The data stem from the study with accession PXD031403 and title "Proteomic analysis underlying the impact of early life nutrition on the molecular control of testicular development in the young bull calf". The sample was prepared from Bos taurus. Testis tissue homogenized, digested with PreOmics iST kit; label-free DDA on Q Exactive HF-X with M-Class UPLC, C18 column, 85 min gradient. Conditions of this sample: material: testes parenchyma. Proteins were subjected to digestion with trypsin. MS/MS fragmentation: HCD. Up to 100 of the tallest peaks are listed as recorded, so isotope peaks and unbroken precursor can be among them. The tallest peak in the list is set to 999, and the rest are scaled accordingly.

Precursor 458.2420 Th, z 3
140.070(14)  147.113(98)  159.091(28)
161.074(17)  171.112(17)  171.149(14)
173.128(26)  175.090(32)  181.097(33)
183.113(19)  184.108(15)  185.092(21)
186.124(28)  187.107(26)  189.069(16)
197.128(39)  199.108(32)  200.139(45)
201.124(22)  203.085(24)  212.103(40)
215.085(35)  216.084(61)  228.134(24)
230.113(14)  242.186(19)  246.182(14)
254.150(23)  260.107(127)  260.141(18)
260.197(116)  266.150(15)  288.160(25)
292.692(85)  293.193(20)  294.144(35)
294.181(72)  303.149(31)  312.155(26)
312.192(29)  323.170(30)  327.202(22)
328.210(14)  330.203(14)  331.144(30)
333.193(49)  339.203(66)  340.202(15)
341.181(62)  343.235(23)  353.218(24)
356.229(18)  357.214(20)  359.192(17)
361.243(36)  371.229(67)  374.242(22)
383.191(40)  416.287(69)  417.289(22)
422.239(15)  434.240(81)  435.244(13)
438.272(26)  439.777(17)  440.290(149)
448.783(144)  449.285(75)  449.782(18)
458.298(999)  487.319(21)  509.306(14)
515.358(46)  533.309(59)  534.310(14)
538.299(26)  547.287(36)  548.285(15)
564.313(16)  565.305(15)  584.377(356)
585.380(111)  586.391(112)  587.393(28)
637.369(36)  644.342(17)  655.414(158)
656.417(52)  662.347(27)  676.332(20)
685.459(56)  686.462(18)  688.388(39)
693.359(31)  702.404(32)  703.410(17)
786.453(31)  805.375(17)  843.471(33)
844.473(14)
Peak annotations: 147.11 is y1; 159.09 is imm(W); 333.19 is y2; 343.24 is a3; 353.22 is b3-18; 371.23 is b3; 434.24 is y3; 435.24 is y3 iso1; 533.31 is y4; 534.31 is y4 iso1; 564.31 is b5-18; 644.34 is y5-18; 662.35 is y5; 693.36 is b6-18
First choice: ELKPNEEVTWK (confidence 0.99)
Modified residues: none; Chemical formula: C62H97N15O20; Mass error: +0.5 ppm; Matched intensity: 11%; Cleavages seen: 6 of 10; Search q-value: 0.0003; Stretches of unproven order: E1-K3, P4-E6
Further peaks fit a co-eluting peptide: AGMAPLQVK [z=2] - 246.18 is y2; 260.11 is b3; 331.14 is b4; 374.24 is y3; 584.38 is y5; 655.41 is y6; 786.45 is y7; 843.47 is y8